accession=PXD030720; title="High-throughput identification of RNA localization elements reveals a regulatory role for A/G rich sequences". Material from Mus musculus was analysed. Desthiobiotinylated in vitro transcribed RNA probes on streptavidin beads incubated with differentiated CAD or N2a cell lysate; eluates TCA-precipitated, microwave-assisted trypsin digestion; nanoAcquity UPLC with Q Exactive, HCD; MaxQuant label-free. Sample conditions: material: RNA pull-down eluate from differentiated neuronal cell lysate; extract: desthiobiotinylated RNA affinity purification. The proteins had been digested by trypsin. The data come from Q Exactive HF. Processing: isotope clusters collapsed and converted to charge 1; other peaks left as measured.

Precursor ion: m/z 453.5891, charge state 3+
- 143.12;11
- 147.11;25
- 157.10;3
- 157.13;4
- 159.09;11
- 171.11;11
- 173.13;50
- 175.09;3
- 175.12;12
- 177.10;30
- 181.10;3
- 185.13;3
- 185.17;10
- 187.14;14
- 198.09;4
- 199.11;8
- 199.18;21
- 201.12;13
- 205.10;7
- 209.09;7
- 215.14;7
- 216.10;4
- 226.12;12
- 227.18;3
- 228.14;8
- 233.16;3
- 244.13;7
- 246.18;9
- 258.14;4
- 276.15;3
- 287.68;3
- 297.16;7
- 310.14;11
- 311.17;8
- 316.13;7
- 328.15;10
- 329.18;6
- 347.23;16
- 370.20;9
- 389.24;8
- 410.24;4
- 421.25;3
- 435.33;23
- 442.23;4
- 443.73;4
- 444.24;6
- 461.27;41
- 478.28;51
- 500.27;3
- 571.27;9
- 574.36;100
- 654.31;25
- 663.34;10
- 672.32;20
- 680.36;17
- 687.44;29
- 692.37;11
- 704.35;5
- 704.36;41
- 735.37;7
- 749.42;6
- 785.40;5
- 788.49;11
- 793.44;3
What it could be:
- DKPTETLLNTVK	firm, 99%
Mods: none; Chemical formula: C59H103N15O21; Calculated monoisotopic mass: 1357.7453 Da; Share of listed intensity explained: 42%; Taxon: Mus musculus; Observed mass: 1357.745 Da
Interpreted peaks:
| m/z | ion |
|---|---|
| 147.11 | y(1) |
| 226.12 | b(2)-H2O |
| 244.13 | b(2) |
| 246.18 | y(2) |
| 287.68 | y(5)^2 |
| 311.17 | int(LNT-H2O) |
| 328.15 | b(6)-NH3^2 |
| 329.18 | int(LNT) |
| 347.23 | y(3) |
| 442.23 | b(4) |
| 444.24 | y(4)-NH3 |
| 461.27 | y(4) |
| 571.27 | b(5) |
| 574.36 | y(5) |
| 654.31 | b(6)-H2O |
| 672.32 | b(6) |
| 687.44 | y(6) |
| 785.40 | b(7) |
| 788.49 | y(7) |